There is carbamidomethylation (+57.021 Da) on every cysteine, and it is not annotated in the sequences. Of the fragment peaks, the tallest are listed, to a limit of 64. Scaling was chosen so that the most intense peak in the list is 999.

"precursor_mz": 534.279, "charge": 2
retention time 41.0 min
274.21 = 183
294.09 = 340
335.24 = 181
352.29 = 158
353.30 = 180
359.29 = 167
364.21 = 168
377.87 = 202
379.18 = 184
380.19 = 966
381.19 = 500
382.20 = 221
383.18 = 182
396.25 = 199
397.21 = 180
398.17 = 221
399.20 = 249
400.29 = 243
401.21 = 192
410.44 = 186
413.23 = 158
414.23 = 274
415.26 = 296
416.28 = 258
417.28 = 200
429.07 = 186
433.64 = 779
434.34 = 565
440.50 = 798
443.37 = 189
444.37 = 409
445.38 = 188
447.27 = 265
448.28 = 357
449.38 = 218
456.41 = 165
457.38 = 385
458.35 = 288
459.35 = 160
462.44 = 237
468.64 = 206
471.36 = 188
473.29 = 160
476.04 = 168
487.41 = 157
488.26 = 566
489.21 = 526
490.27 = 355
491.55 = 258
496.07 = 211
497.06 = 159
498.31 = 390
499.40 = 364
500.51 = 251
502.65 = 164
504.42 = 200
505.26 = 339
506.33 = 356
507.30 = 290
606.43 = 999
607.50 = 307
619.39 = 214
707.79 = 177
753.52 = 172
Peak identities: 294.09 y2+ +FK; 606.43 y5+ +PQS; 753.52 y6+ +F; 607.50 y5+ isotope
First choice: LGSGFPQSFK (confident)
Modifications: none; Intensity explained: 10%; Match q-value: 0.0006; Precursor neutral mass: 1066.543 Da; Stretches of unproven order: L1-G4, P6-S8, F9-K10

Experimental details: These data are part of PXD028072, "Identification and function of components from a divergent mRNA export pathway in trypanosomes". The sample under study is from Trypanosoma cruzi Dm28c. Recorded for this sample: strain: Dm28c; genotype: wild type. Proteins were proteolysed with trypsin. Mass spectrometer used: LTQ Orbitrap XL ETD. Expect fragment mass errors of up to 0.5 m/z.